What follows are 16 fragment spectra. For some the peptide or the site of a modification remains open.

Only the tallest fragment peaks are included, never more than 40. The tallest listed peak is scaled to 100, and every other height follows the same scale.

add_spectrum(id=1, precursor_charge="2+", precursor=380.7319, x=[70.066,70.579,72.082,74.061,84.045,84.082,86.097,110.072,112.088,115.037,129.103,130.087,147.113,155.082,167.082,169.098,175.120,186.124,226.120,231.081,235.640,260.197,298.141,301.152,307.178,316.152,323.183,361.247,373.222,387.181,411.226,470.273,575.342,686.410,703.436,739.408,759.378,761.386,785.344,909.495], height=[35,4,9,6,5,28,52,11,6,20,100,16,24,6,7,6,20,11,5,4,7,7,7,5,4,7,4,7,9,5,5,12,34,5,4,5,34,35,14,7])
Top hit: GKDVTIK
ID confidence: 50%
Alternative assignments: GKDVTLK (50%)
The sequence fits with Ile and with Leu.
Annotated peaks (first sequence): [(72.082, "immonium V"), (74.061, "immonium T"), (84.082, "immonium K-NH3"), (86.097, "immonium L/I"), (129.103, "y1-H2O+"), (130.087, "y1-NH3+"), (147.113, "y1+"), (169.098, "b2-NH3+"), (186.124, "b2+"), (260.197, "y2+"), (298.141, "internal DVT-H2O"), (301.152, "b3+"), (316.152, "internal DVT"), (361.247, "y3+"), (575.342, "y5+"), (686.410, "y6-NH3+"), (703.436, "y6+")]

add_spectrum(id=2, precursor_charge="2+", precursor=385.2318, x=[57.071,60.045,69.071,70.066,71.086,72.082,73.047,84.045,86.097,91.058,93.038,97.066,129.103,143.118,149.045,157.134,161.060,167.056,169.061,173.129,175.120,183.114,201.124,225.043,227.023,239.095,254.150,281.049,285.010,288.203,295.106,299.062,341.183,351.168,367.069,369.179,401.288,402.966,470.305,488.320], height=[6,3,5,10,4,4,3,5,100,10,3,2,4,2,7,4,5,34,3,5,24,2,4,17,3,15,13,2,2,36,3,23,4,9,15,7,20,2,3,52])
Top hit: [-17.0265]-QGISLIR
ID confidence: 99%
Explained intensity: 61%
Cleavages seen: 5 of 6
Annotated peaks: [(60.045, "immonium S"), (84.045, "a1+"), (86.097, "immonium L/I"), (169.061, "b2+"), (173.129, "internal IS-CO"), (175.120, "y1+"), (183.114, "internal IS-H2O"), (201.124, "internal IS"), (254.150, "a3+"), (288.203, "y2+"), (341.183, "a4+"), (351.168, "b4-H2O+"), (369.179, "b4+"), (401.288, "y3+"), (470.305, "y4-H2O+"), (488.320, "y4+")]

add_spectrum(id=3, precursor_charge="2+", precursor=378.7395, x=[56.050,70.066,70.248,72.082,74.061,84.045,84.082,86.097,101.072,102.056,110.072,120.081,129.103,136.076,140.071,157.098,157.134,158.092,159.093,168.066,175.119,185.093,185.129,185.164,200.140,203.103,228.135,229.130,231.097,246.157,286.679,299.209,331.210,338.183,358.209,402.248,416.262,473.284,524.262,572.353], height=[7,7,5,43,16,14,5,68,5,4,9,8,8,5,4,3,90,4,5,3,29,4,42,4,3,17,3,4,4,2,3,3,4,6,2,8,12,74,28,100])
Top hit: AIVGGIAR
ID confidence: 99%
Explained intensity: 73%
Cleavages seen: 5 of 7
Annotated peaks: [(72.082, "immonium V"), (86.097, "immonium L/I"), (129.103, "internal VG-CO"), (157.098, "internal VG"), (157.134, "a2+"), (158.092, "y1-NH3+"), (175.119, "y1+"), (185.129, "b2+"), (228.135, "internal GGI"), (229.130, "y2-NH3+"), (246.157, "y2+"), (286.679, "y6++"), (416.262, "y4+"), (473.284, "y5+"), (572.353, "y6+")]

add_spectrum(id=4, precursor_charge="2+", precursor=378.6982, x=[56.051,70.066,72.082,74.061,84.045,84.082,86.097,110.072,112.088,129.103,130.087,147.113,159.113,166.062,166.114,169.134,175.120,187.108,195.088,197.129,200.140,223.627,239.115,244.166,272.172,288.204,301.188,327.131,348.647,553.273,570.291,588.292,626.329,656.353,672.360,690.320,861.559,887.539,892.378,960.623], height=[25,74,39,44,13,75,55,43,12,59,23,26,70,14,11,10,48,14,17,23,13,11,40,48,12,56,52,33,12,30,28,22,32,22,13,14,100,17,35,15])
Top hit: unidentified

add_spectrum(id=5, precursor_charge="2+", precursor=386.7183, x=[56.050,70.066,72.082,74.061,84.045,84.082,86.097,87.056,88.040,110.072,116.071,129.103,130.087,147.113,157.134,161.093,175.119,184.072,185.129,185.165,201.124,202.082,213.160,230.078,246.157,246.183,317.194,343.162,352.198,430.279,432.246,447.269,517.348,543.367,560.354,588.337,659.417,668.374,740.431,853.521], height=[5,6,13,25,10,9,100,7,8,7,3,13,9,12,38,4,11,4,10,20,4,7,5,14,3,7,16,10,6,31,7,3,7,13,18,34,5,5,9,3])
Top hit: NDILAAR
ID confidence: 90%
Explained intensity: 52%
Cleavages seen: 5 of 6
Annotated peaks: [(86.097, "immonium L/I"), (87.056, "a1+"), (88.040, "immonium D"), (157.134, "internal LA-CO"), (175.119, "y1+"), (185.129, "internal LA"), (202.082, "a2+"), (230.078, "b2+"), (246.157, "y2+"), (317.194, "y3+"), (343.162, "b3+"), (430.279, "y4+"), (543.367, "y5+")]

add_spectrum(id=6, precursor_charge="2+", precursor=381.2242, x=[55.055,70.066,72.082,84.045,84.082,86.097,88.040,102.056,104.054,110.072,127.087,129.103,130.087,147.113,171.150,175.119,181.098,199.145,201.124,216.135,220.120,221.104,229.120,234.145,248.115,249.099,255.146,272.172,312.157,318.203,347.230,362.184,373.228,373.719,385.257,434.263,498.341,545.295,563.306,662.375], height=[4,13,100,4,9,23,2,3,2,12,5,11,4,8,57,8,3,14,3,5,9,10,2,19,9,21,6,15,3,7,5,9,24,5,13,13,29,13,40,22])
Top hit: VVESLSK
ID confidence: 98%
Explained intensity: 63%
Cleavages seen: 6 of 6
Annotated peaks: [(72.082, "immonium V"), (84.045, "immonium E-H2O"), (84.082, "immonium K-NH3"), (86.097, "immonium L/I"), (102.056, "immonium E"), (129.103, "y1-H2O+"), (130.087, "y1-NH3+"), (147.113, "y1+"), (171.150, "a2+"), (199.145, "b2+"), (201.124, "internal SL"), (216.135, "y2-H2O+"), (229.120, "internal VE"), (234.145, "y2+"), (347.230, "y3+"), (434.263, "y4+"), (545.295, "y5-H2O+"), (563.306, "y5+"), (662.375, "y6+")]

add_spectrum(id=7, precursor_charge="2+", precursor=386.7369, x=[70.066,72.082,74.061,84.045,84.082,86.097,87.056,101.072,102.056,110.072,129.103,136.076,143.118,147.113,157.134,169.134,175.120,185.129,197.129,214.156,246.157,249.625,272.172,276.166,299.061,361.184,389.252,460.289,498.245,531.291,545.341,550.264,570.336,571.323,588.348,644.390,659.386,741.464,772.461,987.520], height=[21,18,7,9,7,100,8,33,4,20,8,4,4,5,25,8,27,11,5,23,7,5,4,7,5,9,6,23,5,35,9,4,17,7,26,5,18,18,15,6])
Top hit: LAQALTR
ID confidence: 98%
Explained intensity: 57%
Cleavages seen: 6 of 6
Annotated peaks: [(74.061, "immonium T"), (84.045, "immonium Q-NH3"), (86.097, "immonium L/I"), (101.072, "immonium Q"), (157.134, "a2+"), (175.120, "y1+"), (185.129, "b2+"), (276.166, "y2+"), (389.252, "y3+"), (460.289, "y4+"), (570.336, "y5-H2O+"), (571.323, "y5-NH3+"), (588.348, "y5+"), (659.386, "y6+"), (772.461, "parent+")]

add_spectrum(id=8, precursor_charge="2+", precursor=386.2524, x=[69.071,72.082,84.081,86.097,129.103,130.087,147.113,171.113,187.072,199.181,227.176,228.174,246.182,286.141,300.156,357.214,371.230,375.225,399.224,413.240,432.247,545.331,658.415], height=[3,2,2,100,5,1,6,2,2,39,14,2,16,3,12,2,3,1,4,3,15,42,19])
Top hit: ILIGEVK
ID confidence: 98%
Explained intensity: 98%
Cleavages seen: 6 of 6
Annotated peaks: [(72.082, "immonium V"), (84.081, "immonium K-NH3"), (86.097, "immonium L/I"), (129.103, "y1-H2O+"), (130.087, "y1-NH3+"), (147.113, "y1+"), (171.113, "internal IG"), (187.072, "internal GE"), (199.181, "a2+"), (227.176, "b2+"), (228.174, "y2-H2O+"), (246.182, "y2+"), (286.141, "internal GEV"), (300.156, "internal IGE"), (357.214, "y3-H2O+"), (375.225, "y3+"), (399.224, "internal IGEV"), (413.240, "internal LIGE"), (432.247, "y4+"), (545.331, "y5+"), (658.415, "y6+")]

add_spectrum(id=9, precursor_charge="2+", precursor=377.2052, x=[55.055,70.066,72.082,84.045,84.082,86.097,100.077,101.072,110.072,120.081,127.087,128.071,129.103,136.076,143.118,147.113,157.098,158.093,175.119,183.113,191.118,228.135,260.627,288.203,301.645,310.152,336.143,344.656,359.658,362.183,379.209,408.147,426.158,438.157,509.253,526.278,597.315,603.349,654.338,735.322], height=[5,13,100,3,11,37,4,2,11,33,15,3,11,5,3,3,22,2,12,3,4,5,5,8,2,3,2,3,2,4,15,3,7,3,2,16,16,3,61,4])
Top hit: VGAFGFR
ID confidence: 95%
Explained intensity: 64%
Cleavages seen: 5 of 6
Annotated peaks: [(72.082, "immonium V"), (120.081, "immonium F"), (129.103, "a2+"), (157.098, "b2+"), (158.093, "y1-NH3+"), (175.119, "y1+"), (228.135, "b3+"), (362.183, "y3-NH3+"), (379.209, "y3+"), (509.253, "y4-NH3+"), (526.278, "y4+"), (597.315, "y5+"), (654.338, "y6+")]

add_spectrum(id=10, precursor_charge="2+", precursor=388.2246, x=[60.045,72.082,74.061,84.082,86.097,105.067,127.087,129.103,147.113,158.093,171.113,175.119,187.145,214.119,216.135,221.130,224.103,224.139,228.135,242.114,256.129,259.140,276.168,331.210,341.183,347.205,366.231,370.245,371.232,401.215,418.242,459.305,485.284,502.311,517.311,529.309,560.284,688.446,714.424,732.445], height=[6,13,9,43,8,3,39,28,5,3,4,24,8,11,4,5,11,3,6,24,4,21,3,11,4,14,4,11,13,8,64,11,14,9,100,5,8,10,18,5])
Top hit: KNSAVTR
ID confidence: 80%
Annotated peaks: [(60.045, "immonium S"), (72.082, "immonium V"), (74.061, "immonium T"), (84.082, "immonium K-NH3"), (158.093, "y1-NH3+"), (175.119, "y1+"), (259.140, "y2-NH3+"), (276.168, "y2+"), (401.215, "b4+")]

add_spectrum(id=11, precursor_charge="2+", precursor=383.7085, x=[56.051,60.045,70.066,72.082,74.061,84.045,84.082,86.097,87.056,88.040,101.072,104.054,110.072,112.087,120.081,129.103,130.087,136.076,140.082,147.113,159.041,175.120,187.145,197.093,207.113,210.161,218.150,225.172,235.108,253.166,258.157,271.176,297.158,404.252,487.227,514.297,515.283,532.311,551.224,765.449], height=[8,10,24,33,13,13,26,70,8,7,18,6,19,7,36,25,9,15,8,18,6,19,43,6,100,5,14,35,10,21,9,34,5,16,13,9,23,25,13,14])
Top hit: SFQSVAK
ID confidence: 90%
Explained intensity: 49%
Cleavages seen: 4 of 6
Annotated peaks: [(60.045, "a1+"), (72.082, "immonium V"), (84.045, "immonium Q-NH3"), (84.082, "immonium K-NH3"), (101.072, "immonium Q"), (120.081, "immonium F"), (129.103, "y1-H2O+"), (130.087, "y1-NH3+"), (147.113, "y1+"), (207.113, "a2+"), (218.150, "y2+"), (235.108, "b2+"), (404.252, "y4+"), (514.297, "y5-H2O+"), (515.283, "y5-NH3+"), (532.311, "y5+")]

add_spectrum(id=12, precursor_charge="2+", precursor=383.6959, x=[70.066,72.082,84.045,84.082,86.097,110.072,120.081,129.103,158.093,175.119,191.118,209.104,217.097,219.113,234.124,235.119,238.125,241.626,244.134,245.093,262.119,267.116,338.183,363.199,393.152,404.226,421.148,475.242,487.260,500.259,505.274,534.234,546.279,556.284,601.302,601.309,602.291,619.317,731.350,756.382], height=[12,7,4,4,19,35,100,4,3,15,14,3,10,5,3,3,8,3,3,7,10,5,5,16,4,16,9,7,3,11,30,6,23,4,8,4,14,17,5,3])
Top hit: FNTGTAR
ID confidence: 90%
Explained intensity: 49%
Cleavages seen: 4 of 6
Annotated peaks: [(120.081, "immonium F"), (158.093, "y1-NH3+"), (175.119, "y1+"), (234.124, "a2+"), (244.134, "y5-H2O++"), (245.093, "b2-NH3+"), (262.119, "b2+"), (404.226, "y4+"), (487.260, "y5-H2O+"), (505.274, "y5+"), (601.302, "y6-H2O+"), (602.291, "y6-NH3+"), (619.317, "y6+")]

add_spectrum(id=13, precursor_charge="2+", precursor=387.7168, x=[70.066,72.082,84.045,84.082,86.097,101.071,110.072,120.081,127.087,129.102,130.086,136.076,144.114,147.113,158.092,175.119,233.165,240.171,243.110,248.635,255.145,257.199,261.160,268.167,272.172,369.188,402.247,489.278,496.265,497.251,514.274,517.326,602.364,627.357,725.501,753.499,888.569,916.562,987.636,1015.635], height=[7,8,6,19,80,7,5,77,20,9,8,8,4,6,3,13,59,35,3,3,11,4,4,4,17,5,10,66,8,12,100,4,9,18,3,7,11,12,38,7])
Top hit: unknown

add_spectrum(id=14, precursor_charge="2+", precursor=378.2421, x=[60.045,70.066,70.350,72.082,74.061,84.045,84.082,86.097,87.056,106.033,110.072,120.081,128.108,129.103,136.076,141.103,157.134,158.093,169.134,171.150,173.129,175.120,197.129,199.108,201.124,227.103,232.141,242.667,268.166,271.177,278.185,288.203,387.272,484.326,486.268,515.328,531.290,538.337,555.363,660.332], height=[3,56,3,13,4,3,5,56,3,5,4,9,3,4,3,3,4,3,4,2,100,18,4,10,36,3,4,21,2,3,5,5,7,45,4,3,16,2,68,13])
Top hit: SIAPVLR
ID confidence: 95%
Explained intensity: 81%
Cleavages seen: 5 of 6
Annotated peaks: [(60.045, "a1+"), (70.066, "immonium P"), (72.082, "immonium V"), (86.097, "immonium L/I"), (158.093, "y1-NH3+"), (169.134, "internal PV-CO"), (173.129, "a2+"), (175.120, "y1+"), (197.129, "internal PV"), (201.124, "b2+"), (242.667, "y4++"), (268.166, "internal APV"), (271.177, "y2-NH3+"), (278.185, "y5++"), (288.203, "y2+"), (387.272, "y3+"), (484.326, "y4+"), (538.337, "y5-NH3+"), (555.363, "y5+")]

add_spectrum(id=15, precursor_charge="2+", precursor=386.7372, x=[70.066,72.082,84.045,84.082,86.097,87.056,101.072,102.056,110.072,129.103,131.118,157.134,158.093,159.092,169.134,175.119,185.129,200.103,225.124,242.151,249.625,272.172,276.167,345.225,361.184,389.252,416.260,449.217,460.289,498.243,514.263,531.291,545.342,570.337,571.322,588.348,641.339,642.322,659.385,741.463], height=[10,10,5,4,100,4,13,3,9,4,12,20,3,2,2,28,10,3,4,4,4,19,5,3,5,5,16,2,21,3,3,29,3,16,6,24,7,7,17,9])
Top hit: LAQALTR
ID confidence: 98%
Explained intensity: 61%
Cleavages seen: 6 of 6
Annotated peaks: [(84.045, "immonium Q-NH3"), (86.097, "immonium L/I"), (101.072, "immonium Q"), (157.134, "a2+"), (158.093, "y1-NH3+"), (175.119, "y1+"), (185.129, "b2+"), (200.103, "internal AQ"), (276.167, "y2+"), (389.252, "y3+"), (460.289, "y4+"), (570.337, "y5-H2O+"), (571.322, "y5-NH3+"), (588.348, "y5+"), (659.385, "y6+")]

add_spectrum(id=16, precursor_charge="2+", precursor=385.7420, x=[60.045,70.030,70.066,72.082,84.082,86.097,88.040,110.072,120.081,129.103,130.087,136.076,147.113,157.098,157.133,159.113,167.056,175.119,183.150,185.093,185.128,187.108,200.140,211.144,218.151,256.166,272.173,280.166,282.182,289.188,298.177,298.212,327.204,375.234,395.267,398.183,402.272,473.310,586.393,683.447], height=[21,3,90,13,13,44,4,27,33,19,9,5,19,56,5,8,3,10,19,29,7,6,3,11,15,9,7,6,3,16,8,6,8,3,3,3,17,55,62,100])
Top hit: SPLALAAK
ID confidence: 99%
Explained intensity: 84%
Cleavages seen: 7 of 7
Annotated peaks: [(60.045, "a1+"), (70.066, "immonium P"), (84.082, "immonium K-NH3"), (86.097, "immonium L/I"), (129.103, "y1-H2O+"), (130.087, "y1-NH3+"), (147.113, "y1+"), (157.098, "a2+"), (157.133, "internal LA-CO"), (183.150, "internal PL-CO"), (185.093, "b2+"), (185.128, "internal LA"), (200.140, "y2-H2O+"), (211.144, "internal PL"), (218.151, "y2+"), (256.166, "internal ALA"), (280.166, "b3-H2O+"), (282.182, "internal PLA"), (289.188, "y3+"), (298.177, "b3+"), (298.212, "internal LAL"), (327.204, "internal ALAA"), (395.267, "internal PLAL"), (402.272, "y4+"), (473.310, "y5+"), (586.393, "y6+"), (683.447, "y7+")]

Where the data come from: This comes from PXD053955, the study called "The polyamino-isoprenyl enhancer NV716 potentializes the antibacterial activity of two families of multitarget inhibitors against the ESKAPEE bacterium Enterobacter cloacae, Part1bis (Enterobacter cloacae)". Origin (species): Enterobacter cloacae. The sample: strain: ATCC 23355; material: cell lysate; extract: streptavidin enrichment of click-labelled proteins. Digested with trypsin. The experiment used Q Exactive Plus as its mass spectrometer. Note that fragments of known charge are reported as if singly charged.